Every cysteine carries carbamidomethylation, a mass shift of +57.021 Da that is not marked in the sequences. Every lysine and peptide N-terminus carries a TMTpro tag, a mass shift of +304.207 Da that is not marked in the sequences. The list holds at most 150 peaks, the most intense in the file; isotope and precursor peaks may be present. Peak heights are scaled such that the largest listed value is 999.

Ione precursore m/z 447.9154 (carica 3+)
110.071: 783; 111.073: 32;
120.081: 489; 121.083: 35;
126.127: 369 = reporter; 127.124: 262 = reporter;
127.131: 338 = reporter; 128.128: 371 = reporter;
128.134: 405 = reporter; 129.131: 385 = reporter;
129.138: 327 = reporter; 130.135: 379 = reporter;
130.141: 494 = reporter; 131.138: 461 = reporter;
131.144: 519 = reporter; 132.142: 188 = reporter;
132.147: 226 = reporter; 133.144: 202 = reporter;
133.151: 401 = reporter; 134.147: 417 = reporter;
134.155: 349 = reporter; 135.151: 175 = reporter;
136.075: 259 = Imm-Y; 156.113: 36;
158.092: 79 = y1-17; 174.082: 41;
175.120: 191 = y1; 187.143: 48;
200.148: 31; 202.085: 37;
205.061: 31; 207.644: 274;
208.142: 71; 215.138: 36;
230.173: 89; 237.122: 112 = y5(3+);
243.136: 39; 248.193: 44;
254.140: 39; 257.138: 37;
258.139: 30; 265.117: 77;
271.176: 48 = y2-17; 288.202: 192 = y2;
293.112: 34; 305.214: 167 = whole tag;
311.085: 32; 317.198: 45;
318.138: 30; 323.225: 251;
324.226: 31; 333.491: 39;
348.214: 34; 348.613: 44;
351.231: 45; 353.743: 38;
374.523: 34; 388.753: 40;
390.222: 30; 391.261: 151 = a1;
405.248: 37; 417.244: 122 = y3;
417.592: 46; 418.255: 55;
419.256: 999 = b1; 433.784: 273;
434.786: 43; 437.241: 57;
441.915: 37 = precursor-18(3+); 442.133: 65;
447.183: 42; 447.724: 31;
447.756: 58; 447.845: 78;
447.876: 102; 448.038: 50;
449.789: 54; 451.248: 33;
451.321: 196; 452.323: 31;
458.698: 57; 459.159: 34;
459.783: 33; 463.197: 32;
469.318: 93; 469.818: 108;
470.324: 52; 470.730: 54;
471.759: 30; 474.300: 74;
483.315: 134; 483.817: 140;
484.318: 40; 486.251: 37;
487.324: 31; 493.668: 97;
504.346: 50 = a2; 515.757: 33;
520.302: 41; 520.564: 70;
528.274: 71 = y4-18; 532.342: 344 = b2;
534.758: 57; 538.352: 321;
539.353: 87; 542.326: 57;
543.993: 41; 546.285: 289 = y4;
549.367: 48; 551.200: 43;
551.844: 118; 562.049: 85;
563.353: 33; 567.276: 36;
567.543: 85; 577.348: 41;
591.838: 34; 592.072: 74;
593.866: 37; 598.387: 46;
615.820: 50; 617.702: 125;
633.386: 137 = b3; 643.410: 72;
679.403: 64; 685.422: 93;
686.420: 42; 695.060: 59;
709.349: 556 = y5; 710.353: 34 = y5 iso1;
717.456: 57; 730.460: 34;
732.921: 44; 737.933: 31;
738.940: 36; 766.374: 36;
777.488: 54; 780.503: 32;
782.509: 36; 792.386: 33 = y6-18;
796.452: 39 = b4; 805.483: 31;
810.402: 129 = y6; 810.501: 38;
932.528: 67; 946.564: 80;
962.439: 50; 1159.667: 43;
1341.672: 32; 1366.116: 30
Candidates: {"NITYEELR": "99%"}
Theoretical neutral mass: 1340.7261 Da | Bond coverage: 7 of 7 | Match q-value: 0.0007 | Protein match: OCIA domain-containing protein 1 (OCIAD1, Q9NX40) | Species: Homo sapiens | Observed mass: 1340.724 Da

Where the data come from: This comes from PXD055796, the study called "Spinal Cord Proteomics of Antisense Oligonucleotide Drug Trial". The specimen is from Homo sapiens. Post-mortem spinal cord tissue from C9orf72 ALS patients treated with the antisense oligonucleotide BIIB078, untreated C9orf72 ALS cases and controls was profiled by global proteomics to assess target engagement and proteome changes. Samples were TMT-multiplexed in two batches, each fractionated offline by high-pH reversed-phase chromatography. Conditions of this sample: run type: fraction series; material: spinal cord tissue; extract: high-pH reversed-phase peptide fraction; fraction: 55. Digestion of the proteins employed trypsin. Run on Orbitrap Astral, fragmented with HCD.